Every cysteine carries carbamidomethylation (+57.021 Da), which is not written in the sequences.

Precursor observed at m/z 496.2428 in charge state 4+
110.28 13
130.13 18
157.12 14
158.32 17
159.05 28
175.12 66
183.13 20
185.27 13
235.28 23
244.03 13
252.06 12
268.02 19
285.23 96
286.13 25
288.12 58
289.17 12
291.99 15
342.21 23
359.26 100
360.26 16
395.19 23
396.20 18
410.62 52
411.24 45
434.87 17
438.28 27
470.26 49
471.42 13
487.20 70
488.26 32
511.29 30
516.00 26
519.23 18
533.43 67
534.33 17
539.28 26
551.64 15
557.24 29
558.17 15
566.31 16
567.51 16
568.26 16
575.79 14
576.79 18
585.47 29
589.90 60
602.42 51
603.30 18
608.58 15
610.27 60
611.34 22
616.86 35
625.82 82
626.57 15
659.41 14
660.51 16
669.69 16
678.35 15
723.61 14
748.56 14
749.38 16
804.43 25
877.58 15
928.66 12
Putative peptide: FHGGGTAWNHIAMDQAIR (very strong)
Mods: none | Formula: C87H128N28O24S | Calculated mass: 1980.9377 Da | Intensity explained: 49% | Bond coverage: 10 of 17 | Order not fixed by the main ion series: F1-H2, G4-T6, A7-H10, A12-M13
Assignments: y3 (359.26), b2 (285.23), y4 (487.20), b10^2 (533.43), y1 (175.12), b11^2 (589.90), b7-H2O (610.27), y2 (288.12), y5 (602.42), b6 (557.24), immonium W (159.05), b5-H2O (438.28), b6-H2O (539.28), y7 (804.43), b3 (342.21), b7-H2O 13C (611.34), y5 13C (603.30), y3 13C (360.26), y1-H2O (157.12), b14^2 (748.56), immonium H (110.28)

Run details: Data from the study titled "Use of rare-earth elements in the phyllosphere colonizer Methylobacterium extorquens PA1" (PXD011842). In terms of species, the sample is from Methylorubrum extorquens PA1. Proteins were proteolysed with trypsin. Instrument: Orbitrap Fusion, HCD. Fragment tolerance: 0.5 m/z.